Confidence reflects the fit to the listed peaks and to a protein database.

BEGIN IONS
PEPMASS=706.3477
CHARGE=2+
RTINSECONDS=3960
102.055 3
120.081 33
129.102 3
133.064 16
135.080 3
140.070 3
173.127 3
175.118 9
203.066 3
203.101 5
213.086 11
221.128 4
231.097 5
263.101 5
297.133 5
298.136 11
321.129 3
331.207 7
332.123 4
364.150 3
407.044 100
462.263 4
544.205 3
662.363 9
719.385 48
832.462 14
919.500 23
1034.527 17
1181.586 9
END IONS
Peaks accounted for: 102.06 a1+, 120.08 imm. F, 175.12 y1+, 203.07 DS internal, 203.10 a2+, 213.09 b2-H2O+, 231.10 b2+, 263.10 FD internal, 331.21 y3+, 364.15 TFD internal, 662.36 y6+, 719.39 y7+, 832.46 y8+, 919.50 y9+, 1034.53 y10+, 1181.59 y11+
Possible identities:
  ETFDSLGSLMGVR: near certain
Calculated mass: 1410.6813 Da
Error: -0.3 ppm
Share of listed intensity explained: 56%
Bonds covered: 8 of 12
Source protein: ATP-dependent rRNA helicase RRP3 (RRP3, P38712)
Organism: Saccharomyces cerevisiae
Precursor neutral mass: 1410.681 Da
Residues the ladder does not order: E1-T2, S8-M10, G11-V12

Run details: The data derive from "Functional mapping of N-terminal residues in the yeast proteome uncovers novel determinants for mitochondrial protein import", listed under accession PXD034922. In terms of species, the sample is from Saccharomyces cerevisiae. Sample conditions: strain: BY4741; material: cells; genotype: NAT3-protein A tagged; treatment: bait Nat3p (NatB); extract: IgG affinity purification of translating ribosomes (sel-TRAP). The protease used was trypsin. The spectra come from Q Exactive, and fragmentation was by HCD.